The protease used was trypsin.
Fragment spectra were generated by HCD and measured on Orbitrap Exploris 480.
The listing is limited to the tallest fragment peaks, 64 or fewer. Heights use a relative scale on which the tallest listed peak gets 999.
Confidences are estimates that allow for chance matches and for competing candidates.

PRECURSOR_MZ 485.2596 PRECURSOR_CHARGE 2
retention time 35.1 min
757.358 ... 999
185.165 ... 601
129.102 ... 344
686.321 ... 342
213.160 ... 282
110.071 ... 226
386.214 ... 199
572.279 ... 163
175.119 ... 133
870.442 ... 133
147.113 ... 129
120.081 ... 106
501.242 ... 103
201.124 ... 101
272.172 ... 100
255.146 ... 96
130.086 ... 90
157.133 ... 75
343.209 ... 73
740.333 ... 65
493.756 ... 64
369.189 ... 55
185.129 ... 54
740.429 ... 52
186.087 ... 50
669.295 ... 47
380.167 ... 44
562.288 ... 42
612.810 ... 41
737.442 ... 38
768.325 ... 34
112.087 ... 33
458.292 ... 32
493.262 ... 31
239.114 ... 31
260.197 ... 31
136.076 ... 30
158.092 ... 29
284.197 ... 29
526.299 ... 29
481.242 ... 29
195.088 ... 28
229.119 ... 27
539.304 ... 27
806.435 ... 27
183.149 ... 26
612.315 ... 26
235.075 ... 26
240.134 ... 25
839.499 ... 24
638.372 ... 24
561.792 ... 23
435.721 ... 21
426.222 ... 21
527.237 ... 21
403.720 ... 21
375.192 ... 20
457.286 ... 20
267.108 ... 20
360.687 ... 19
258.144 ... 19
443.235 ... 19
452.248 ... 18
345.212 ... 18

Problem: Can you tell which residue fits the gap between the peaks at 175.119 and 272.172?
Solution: The interval measures 97.053 and matches proline (P), residue mass 97.053.

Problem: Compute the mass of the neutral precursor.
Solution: 968.505 Da; that is (m/z − 1.00728) times 2.

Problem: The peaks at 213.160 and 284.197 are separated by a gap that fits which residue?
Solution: The interval measures 71.037 and matches alanine (A), residue mass 71.037.

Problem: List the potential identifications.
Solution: VLANADNPR
Certainty: firm, 99%

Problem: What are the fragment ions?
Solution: imm R-NH3 (112.087), internal-LA-CO (157.133), y1-NH3 (158.092), y1 (175.119), internal-LA (185.129), a2 (185.165), internal-AN (186.087), b2 (213.160), y2-NH3 (255.146), y2 (272.172), b3 (284.197), y3-NH3 (369.189), y3 (386.214), y8++ (435.721), b5-NH3 (452.248), y4 (501.242), y5 (572.279), y6-NH3 (669.295), y6 (686.321), y7-NH3 (740.333), y7 (757.358), y8 (870.442)

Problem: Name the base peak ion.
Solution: It is y7 at m/z 757.358: the last 7 residues (ANADNPR), charge 1+.

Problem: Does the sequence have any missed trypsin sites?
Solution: Missed sites: 0.

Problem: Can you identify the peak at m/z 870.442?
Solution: m/z 870.442 corresponds to y8, i.e. the last 8 residues (LANADNPR), charge 1+.